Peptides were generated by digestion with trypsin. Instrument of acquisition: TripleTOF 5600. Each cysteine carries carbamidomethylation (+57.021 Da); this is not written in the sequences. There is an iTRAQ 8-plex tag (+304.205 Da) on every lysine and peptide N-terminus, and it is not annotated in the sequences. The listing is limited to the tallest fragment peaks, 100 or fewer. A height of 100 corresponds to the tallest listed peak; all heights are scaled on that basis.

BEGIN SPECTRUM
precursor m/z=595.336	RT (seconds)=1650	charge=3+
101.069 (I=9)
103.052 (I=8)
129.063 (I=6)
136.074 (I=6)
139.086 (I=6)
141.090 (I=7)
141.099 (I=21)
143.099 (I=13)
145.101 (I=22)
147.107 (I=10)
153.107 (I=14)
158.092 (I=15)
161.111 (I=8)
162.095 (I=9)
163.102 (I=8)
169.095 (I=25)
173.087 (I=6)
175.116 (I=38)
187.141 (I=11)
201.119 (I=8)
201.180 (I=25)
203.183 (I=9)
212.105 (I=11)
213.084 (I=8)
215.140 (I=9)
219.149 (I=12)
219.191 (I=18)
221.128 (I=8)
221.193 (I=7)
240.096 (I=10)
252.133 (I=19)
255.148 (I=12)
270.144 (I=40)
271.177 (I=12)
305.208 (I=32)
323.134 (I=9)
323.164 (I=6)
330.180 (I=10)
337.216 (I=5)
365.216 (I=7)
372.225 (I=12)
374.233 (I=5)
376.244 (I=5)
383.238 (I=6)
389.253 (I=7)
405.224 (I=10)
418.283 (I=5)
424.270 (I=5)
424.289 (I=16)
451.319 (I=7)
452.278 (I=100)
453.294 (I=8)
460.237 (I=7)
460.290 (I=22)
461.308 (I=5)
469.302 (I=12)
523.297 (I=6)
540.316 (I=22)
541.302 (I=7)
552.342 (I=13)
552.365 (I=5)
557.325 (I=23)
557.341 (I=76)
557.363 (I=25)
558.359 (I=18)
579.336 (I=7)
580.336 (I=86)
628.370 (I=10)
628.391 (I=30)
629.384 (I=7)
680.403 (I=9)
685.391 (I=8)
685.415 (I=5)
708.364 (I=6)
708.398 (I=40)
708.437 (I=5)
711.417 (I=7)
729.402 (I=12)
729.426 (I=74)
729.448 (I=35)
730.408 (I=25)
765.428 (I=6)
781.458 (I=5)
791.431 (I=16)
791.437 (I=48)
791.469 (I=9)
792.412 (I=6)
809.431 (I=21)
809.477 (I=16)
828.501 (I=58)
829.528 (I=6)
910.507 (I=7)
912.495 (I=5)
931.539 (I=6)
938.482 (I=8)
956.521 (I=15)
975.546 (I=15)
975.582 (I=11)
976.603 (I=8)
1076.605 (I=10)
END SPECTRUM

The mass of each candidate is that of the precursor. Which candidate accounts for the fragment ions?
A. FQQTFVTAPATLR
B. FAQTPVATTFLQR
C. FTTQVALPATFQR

A

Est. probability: 99%
Annotated peaks: y1-NH3 (158.092), internal AP (169.095), y1 (175.116), internal TL (215.140), internal TAP-H2O (252.133), internal TAP (270.144), y2-NH3 (271.177), y7^2 (365.216), y3-NH3 (372.225), y3 (389.253), a1 (424.289), b1 (452.278), y4 (460.290), y5-NH3 (540.316), a2 (552.342), y5 (557.341), b2 (580.336), y6 (628.370), a3 (680.403), b3 (708.398), y7-H2O (711.417), y7 (729.426), b4-H2O (791.437), b4-NH3 (792.412), b4 (809.431), y8 (828.501), b5 (956.521), y9 (975.546), y10 (1076.605)